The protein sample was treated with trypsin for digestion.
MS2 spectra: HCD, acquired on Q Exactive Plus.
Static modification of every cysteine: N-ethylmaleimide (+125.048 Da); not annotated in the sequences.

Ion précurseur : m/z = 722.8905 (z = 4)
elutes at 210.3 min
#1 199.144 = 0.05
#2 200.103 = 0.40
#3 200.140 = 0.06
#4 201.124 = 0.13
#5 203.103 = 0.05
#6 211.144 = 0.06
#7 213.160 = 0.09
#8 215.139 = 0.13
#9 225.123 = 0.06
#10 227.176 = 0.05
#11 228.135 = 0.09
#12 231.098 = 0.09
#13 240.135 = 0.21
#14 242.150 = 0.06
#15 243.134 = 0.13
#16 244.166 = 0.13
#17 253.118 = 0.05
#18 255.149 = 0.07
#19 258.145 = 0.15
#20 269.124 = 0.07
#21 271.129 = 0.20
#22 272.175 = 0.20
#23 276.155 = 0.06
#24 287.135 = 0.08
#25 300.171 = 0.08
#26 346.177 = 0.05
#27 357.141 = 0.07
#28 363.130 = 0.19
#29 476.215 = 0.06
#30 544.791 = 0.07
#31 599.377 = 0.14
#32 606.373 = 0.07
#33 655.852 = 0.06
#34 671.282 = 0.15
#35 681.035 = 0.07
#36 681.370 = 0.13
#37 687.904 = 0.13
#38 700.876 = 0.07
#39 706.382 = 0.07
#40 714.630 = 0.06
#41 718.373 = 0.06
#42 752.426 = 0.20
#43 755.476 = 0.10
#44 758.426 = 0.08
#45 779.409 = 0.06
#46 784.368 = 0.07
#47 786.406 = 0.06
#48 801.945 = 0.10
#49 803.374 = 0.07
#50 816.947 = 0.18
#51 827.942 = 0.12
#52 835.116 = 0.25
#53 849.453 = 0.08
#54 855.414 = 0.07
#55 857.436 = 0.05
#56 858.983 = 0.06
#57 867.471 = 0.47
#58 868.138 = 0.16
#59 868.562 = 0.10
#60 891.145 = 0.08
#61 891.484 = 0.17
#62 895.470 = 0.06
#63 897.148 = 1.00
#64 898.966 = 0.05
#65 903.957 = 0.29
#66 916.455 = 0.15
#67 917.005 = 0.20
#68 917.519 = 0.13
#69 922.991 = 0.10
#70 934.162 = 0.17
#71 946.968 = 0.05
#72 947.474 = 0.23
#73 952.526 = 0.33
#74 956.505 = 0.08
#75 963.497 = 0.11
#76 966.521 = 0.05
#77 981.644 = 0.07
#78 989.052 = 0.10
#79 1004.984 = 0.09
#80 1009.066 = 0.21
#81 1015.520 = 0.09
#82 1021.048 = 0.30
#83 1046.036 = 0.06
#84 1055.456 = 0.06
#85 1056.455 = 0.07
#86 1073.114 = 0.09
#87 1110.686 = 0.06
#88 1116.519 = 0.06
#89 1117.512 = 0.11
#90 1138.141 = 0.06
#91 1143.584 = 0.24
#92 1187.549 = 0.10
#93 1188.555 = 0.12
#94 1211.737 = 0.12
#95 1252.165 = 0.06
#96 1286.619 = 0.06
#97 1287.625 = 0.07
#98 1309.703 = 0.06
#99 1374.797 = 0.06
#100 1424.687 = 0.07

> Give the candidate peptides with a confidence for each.
1) AQSVNDEKIAVTEEYTELIRPLLEK | 0.90

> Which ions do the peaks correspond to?
200.103	b2
258.145	y2-H2O
269.124	b3-H2O
276.155	y2
287.135	b3
599.377	y5
606.373	y10^2+
687.904	y11^2+
752.426	y12^2+
755.476	y6
816.947	y13^2+
835.116	y21^3+
867.471	y14^2+
868.138	y22^3+
868.562	y7
897.148	y23^3+
917.005	y15^2+
952.526	y16^2+
981.644	y8
1009.066	y17^2+
1073.114	y18^2+
1110.686	y9
1211.737	y10
1252.165	y21^2+
1374.797	y11

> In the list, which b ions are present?
b2 and b3.